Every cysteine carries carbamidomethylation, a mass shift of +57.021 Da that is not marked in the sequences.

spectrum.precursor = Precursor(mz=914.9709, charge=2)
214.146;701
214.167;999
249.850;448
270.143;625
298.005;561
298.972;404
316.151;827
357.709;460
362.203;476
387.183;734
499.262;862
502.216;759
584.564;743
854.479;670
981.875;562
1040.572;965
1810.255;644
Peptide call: K[+72.0211]DADSSISVLEIHSQK
Assignment confidence: 0.40
Other contenders: none of these (0.60)
Fragment annotation:
y3 362.203
y4 499.262
y7 854.479
y9 1040.572
b2 316.151
b3 387.183
b4 502.216

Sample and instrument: Sample source (organism): Homo sapiens. Recorded for this sample: strain: HepG2; material: cells; health: hepatoblastoma; genotype: SIRT1 knockout; extract: lysine lactylation peptide enrichment (pan anti-Kla). Digest: trypsin. Instrument: Q Exactive HF, HCD.